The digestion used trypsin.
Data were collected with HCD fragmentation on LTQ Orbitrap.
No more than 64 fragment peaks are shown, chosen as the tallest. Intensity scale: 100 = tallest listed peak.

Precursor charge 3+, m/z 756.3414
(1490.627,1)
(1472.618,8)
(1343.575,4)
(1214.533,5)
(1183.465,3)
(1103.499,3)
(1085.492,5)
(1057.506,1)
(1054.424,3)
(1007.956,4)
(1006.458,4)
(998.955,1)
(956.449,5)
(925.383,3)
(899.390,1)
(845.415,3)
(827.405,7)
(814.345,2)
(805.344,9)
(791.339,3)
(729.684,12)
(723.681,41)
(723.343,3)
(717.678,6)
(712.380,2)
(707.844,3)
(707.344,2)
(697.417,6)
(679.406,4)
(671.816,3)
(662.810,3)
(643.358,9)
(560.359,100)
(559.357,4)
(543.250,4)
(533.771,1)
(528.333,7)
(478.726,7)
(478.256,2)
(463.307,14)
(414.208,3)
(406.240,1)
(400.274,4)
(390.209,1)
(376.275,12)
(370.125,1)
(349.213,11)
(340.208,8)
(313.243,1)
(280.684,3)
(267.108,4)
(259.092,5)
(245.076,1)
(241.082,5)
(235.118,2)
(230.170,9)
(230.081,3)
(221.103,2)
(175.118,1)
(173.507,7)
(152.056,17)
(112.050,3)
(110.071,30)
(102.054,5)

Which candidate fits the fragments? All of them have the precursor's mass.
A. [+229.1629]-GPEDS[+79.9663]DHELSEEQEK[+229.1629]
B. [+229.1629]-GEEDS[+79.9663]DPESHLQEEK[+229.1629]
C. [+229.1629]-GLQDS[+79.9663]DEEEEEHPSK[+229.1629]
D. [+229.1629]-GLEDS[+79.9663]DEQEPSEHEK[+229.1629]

Best fit: C

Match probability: 99%
Fragment matches: 102.054 immonium E, 110.071 immonium H, 230.170 cleaved tag, 235.118 internal HP, 241.082 internal EE-H2O, 245.076 internal DE, 259.092 internal EE, 267.108 internal EH, 280.684 y3++, 340.208 y4-H2O++, 349.213 y4++, 376.275 y1, 400.274 b2, 463.307 y2, 478.256 y6++, 528.333 b3, 533.771 y7-H2O++, 560.359 y3, 643.358 b4, 662.810 y9-H2O++, 671.816 y9++, 679.406 y4-H2O, 697.417 y4, 712.380 b5-H3PO4, 723.681 p-H3PO4+++, 805.344 b12-H3PO4++, 827.405 b6-H3PO4, 925.383 b6, 956.449 b7-H3PO4, 1054.424 b7, 1085.492 b8-H3PO4, 1183.465 b8, 1214.533 b9-H3PO4, 1343.575 b10-H3PO4, 1472.618 b11-H3PO4